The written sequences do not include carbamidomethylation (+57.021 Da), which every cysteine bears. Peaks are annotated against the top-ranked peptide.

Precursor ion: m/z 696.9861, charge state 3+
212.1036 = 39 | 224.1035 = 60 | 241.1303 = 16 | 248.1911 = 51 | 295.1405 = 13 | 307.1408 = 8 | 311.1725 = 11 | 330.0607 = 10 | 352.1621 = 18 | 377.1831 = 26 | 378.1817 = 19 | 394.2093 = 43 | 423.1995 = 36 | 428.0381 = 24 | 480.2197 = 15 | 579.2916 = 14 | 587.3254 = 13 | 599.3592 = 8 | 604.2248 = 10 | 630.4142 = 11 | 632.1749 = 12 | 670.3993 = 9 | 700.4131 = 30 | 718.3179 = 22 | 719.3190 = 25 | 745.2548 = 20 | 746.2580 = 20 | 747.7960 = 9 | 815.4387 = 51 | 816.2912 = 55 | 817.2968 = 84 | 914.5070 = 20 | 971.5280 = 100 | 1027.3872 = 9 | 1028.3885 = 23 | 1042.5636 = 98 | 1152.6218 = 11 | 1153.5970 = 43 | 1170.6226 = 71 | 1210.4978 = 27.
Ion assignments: none made
Candidate sequences: no peptide assigned
Measured neutral mass: 2087.936 Da

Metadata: Sample species: Homo sapiens. Recorded for this sample: strain: Jurkat (CD22BBz CAR clone) co-incubated with NALM6; material: cells; time: 15 min co-incubation; extract: phosphopeptides (TiO2 and Fe-NTA enrichment); fraction: high pH fraction 11. The proteins were cleaved with trypsin. Data were collected with HCD fragmentation on Q Exactive HF-X.